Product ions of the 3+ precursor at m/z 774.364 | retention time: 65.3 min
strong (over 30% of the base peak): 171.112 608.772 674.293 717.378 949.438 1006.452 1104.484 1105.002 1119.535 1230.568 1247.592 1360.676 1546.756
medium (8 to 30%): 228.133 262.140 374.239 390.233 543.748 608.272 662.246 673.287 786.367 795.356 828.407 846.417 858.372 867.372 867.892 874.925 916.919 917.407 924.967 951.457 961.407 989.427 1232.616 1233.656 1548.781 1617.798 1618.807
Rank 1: IGGSEEMAWLQIC[Carbamidomethyl]EPTEKDK - 0.99
PTMs: carbamidomethylation on C13
Molecular formula: C99H157N25O35S2
Calculated mass: 2320.0715 Da
Bonds covered: 13 of 19
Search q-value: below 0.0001
Protein: Myomesin 2 (Myom2, Q14BI5)
Protein positions: 1279-1298
Protein's organism: Mus musculus
Observed mass: 2320.070 Da
Stretches of unproven order: I1-G2, S4-E6, P15-E17, D19-K20
What each peak is: 262.140 (y(2)); 390.233 (y(3)); 717.378 (y(6)); 846.417 (y(7)); 1006.452 (y(8)); 1119.535 (y(9)); 1247.592 (y(10)); 1360.676 (y(11)); 1546.756 (y(12)); 1617.798 (y(13)); 874.925 (y(14)^2); 171.112 (b(2)); 228.133 (b(3)); 961.407 (b(9)); 828.407 (y(7)-H2O); 989.427 (y(8)-NH3); 1230.568 (y(10)-NH3); 1618.807 (y(13) isotope)

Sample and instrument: Biological source: Mus musculus. The proteins underwent trypsin digestion. Instrument: Q Exactive HF, HCD.